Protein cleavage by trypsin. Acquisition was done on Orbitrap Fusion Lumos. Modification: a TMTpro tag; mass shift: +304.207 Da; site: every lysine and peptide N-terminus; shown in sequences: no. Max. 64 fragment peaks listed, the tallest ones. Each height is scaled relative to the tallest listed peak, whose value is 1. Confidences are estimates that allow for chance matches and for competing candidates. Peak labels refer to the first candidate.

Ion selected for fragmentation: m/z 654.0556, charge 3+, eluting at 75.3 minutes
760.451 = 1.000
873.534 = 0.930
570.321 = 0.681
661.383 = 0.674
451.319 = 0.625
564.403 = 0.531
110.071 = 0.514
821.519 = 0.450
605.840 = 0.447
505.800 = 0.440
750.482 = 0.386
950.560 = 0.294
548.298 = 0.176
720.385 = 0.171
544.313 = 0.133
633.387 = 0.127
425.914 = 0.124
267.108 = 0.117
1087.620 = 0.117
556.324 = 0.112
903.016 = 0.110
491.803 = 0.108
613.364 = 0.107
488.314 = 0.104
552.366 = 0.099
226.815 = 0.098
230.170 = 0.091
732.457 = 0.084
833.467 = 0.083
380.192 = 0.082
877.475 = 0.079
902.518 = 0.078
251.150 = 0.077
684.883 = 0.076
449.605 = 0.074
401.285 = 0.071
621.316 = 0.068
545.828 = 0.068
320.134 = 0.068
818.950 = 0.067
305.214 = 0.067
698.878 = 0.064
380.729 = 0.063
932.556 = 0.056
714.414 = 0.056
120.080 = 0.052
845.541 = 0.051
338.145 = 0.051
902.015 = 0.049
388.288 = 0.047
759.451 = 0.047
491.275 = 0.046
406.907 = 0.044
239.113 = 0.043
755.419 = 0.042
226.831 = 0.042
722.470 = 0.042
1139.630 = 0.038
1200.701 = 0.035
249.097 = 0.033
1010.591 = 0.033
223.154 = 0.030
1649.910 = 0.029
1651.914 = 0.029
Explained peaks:
451.319: y1
564.403: y2
750.482: y3
821.519: y4
950.560: y5
1087.620: y6
544.313: y6^2
1200.701: y7
491.275: b2
548.298: b3
661.383: b4
760.451: b5
873.534: b6
1010.591: b7
505.800: b7^2
1139.630: b8
570.321: b8^2
605.840: b9^2
698.878: b10^2
755.419: b11^2
932.556: y5-18
633.387: a4
732.457: a5
845.541: a6
223.154: LH-28 internal
239.113: HE-28 internal
249.097: HE-18 internal
251.150: LH internal
267.108: HE internal
320.134: HEA-18 internal
338.145: HEA internal
380.192: LHE internal
110.071: Imm-H
305.214: whole tag
Best hit: GEGLVLHEAWLK (confidence 99%)
Molecular formula: C79[13C]14H148N18[15N]4O23
Monoisotopic mass: 1959.1439 Da
Mass error: +0.6 ppm
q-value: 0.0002
Measured neutral mass: 1959.145 Da
Likely co-fragmented peptide: SDNVIFSATGITK (3+, m/z 654.38): y2 552.366, b3 621.316, b4 720.385, y4 722.470, b5 833.467